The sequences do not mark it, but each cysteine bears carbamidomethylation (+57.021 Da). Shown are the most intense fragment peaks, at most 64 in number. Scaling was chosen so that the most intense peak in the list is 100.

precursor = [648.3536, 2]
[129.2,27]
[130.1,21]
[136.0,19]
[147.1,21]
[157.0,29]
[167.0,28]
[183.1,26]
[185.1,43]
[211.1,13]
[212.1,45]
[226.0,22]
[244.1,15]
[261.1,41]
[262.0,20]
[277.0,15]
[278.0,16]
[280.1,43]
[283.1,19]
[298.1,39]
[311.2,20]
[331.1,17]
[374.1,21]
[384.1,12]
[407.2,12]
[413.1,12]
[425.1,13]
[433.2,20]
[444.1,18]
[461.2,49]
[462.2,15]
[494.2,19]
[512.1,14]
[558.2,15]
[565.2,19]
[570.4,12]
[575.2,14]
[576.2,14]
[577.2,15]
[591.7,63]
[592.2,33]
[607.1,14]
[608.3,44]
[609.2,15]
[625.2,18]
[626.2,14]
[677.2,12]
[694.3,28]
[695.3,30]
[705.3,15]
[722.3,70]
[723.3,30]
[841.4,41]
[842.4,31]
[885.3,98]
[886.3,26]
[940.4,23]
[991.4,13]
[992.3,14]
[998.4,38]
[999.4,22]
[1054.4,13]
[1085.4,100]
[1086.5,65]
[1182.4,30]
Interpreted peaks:
  136.0 imm(Y)
  147.1 y1
  183.1 a2
  211.1 b2
  244.1 y2-NH3
  261.1 y2
  280.1 b3-H2O
  298.1 b3
  374.1 y3
  444.1 y4-NH3
  461.2 y4
  462.2 y4 isotope
  591.7 y10++
  608.3 y5
  609.2 y5 isotope
  705.3 y6-NH3
  722.3 y6
  723.3 y6 isotope
  885.3 y7
  886.3 y7 isotope
  998.4 y8
  999.4 y8 isotope
  1085.4 y9
  1086.5 y9 isotope
  1182.4 y10
Ranked matches: {"IPSLYNFSLNK": "confident"}
Bonds covered: 10 of 10
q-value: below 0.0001
Protein: Proton-translocating NADH-quinone oxidoreductase, chain L (Tery_0660, Q118H5)
Protein positions: 601-611
Taxon: Trichodesmium erythraeum
Neutral mass: 1294.693 Da
Stretches of unproven order: none

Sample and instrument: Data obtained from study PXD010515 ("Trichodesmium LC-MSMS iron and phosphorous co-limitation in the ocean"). Sample origin: Trichodesmium erythraeum IMS101. Protein digestion was performed with trypsin. Instrument of acquisition: Orbitrap Fusion. The fragment scans are low resolution (about ±0.5 m/z).